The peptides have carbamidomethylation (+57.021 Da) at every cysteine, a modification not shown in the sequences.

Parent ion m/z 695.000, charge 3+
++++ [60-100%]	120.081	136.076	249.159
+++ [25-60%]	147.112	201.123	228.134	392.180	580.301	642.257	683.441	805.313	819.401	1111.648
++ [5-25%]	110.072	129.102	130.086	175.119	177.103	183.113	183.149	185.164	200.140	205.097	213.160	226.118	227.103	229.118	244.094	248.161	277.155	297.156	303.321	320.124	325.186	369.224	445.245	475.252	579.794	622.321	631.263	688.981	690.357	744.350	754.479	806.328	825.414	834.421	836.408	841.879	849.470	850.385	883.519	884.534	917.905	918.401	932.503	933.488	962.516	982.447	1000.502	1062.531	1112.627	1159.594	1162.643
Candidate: LPYAIAGSGSTFIYGYCDK (90%)
Modifications: only the fixed ones; Theoretical neutral mass: 2081.9768 Da; Share of listed intensity explained: 29%; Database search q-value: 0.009; Order not shown by the fragments: L1-A4, I5-F12, G15-D18
Peak assignments:
147.112	y1
642.257	y5
805.313	y6
918.401	y7
445.245	b4
129.102	y1-H2O
130.086	y1-NH3
1000.502	b11-H2O
183.149	a2
120.081	imm F
136.076	imm Y

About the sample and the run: The peptides result from digestion with trypsin. Fragmented by HCD.